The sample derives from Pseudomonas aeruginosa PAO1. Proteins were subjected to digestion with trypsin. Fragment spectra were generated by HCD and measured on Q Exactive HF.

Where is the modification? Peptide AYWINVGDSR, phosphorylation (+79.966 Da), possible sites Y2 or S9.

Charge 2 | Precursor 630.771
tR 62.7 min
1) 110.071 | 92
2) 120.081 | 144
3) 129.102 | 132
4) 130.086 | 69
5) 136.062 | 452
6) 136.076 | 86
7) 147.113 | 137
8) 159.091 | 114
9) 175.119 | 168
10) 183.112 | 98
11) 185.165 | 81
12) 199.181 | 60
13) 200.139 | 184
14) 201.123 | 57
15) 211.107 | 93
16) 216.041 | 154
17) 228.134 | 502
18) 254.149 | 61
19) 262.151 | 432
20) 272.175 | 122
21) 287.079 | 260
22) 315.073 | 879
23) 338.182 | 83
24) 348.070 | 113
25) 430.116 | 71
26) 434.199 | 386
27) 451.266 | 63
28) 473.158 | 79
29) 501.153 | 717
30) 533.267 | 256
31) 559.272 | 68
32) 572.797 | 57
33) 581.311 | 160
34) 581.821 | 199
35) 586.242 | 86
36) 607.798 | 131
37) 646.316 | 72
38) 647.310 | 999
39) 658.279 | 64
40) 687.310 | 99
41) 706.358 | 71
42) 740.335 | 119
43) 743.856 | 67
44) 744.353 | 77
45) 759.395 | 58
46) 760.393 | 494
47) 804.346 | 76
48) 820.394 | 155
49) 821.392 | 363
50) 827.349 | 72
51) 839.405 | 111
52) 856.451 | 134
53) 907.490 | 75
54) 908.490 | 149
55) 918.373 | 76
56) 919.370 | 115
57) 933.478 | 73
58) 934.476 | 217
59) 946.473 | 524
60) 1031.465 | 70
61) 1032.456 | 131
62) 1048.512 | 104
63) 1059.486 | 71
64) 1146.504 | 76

The modification is located at Y2, i.e. AY(ph)WINVGDSR. Modification at Y2 explains b2 at 315.073, b3 at 501.153 and y6 at 647.310; modification at S9 does not.

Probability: 0.99
Peak annotations: 175.119: y1 +R; 262.151: y2 +S; 434.199: y4 +GD; 533.267: y5 +V; 647.310: y6 +N; 760.393: y7 +I; 946.473: y8 +W; 315.073: b2 +AY(ph); 501.153: b3 +W; 827.349: b6 +INV; 287.079: a2; 473.158: a3; 200.139: int IN-28; 228.134: int IN; 430.116: int Y(ph)W; 136.076: imm(Y); 159.091: imm(W); 216.041: imm(Y(ph))